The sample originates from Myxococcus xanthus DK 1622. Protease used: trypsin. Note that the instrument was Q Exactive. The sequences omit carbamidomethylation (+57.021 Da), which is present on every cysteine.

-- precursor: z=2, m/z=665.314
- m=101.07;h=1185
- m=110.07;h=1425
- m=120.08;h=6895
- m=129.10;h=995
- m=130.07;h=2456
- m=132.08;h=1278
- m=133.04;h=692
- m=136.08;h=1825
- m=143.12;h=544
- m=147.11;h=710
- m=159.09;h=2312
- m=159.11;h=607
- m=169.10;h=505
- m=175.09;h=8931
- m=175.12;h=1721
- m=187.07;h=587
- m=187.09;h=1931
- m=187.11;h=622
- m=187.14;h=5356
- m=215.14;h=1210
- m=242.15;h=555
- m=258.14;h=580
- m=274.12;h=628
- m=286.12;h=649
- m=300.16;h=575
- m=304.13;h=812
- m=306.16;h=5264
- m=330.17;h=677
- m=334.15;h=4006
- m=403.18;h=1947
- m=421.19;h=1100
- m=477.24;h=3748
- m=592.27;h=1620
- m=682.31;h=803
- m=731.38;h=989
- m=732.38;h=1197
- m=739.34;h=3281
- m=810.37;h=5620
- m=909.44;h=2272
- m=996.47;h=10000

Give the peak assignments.
175.12 y1, 477.24 y4, 592.27 y5, 739.34 y6, 810.37 y7, 909.44 y8, 996.47 y9, 334.15 b2, 421.19 b3, 403.18 b3-H2O, 306.16 a2, 159.11 internal SV-CO, 169.10 internal SV-H2O, 187.11 internal SV, 258.14 internal SVA, 274.12 internal WS, 120.08 imm. F, 159.09 imm. W

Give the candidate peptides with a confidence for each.
FWSVAFDSTNR - confident

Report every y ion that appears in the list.
y1, y4, y5, y6, y7, y8 and y9.